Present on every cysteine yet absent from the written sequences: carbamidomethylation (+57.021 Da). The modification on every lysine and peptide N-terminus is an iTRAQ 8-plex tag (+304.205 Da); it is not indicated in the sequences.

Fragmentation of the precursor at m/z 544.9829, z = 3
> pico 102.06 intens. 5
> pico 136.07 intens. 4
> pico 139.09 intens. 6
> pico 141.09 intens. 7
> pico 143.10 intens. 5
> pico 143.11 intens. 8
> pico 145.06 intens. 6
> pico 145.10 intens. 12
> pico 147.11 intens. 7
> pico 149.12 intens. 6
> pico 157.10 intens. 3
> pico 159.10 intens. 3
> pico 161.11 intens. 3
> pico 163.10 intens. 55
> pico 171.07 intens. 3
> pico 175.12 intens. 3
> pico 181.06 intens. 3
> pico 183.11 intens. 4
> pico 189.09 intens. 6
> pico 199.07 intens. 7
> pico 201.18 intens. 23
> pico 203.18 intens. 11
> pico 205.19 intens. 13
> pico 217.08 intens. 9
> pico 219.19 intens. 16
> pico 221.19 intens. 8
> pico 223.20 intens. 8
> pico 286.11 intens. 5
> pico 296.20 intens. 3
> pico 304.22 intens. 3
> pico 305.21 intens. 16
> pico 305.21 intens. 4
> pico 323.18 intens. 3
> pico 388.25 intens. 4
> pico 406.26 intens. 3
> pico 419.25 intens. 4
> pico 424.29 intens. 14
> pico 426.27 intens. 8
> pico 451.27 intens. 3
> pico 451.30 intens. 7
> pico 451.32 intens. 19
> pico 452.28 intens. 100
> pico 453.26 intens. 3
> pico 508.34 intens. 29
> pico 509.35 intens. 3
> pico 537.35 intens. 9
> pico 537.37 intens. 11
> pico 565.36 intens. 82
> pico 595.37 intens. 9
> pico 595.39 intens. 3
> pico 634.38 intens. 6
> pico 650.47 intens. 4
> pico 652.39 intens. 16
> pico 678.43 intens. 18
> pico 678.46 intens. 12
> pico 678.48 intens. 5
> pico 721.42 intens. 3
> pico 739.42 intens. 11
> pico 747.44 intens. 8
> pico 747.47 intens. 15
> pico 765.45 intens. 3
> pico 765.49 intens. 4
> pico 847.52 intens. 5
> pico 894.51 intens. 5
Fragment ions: y1 +K at 451.32, y2 +G at 508.34, y3 +S at 595.37, y4 +G at 652.39, y5 +S at 739.42, b1 +F at 452.28, b2 +L at 565.36, b3 +L at 678.46, b4 +S at 765.49, b5 +E at 894.51, y4-H2O at 634.38, y5-H2O at 721.42, b4-H2O at 747.47, a1 at 424.29, a2 at 537.37, a3 at 650.47, int SG at 145.06, int SE-CO at 189.09, int SE-H2O at 199.07, int SE at 217.08, imm E at 102.06, whole tag at 305.21
Candidates, best first:
* FLLSESGSGK (99%)
Mods: only the fixed ones; Formula: C59[13C]14H121N17[15N]2O22; Matched intensity: 54%; Cleavages seen: 9 of 9; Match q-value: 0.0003

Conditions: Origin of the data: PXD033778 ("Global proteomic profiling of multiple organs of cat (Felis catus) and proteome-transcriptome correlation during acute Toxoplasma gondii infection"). Organism: Felis catus. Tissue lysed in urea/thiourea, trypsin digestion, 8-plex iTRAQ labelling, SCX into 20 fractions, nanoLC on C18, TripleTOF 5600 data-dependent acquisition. Sample details: time: 7 days post-infection. The peptides come from proteins digested with trypsin. Which instrument? TripleTOF 5600.